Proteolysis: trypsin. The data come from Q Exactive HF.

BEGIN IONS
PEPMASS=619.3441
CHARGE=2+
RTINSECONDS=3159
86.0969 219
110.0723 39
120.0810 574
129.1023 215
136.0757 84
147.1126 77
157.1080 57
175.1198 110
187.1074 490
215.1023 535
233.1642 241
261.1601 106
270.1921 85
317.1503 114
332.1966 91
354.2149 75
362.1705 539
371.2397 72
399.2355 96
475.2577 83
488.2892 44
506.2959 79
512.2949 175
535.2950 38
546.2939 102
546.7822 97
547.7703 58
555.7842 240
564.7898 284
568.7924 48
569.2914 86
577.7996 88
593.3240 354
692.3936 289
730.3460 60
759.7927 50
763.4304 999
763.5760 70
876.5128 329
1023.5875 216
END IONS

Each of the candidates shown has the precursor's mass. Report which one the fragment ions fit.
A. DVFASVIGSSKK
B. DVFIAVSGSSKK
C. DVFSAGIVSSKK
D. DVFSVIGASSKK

The peptide is DVFIAVSGSSKK (B).

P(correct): 0.99
Ions assigned:
763.4304: y8+
120.0810: F immonium
362.1705: b3+
215.1023: b2+
187.1074: a2+
593.3240: y6+
876.5128: y9+
692.3936: y7+
233.1642: internal FI-CO
86.0969: L/I immonium
1023.5875: y10+
129.1023: y1-H2O+
512.2949: y10++
261.1601: internal FI
546.2939: b5+
332.1966: internal FIA
475.2577: b4+
506.2959: y5+
147.1126: y1+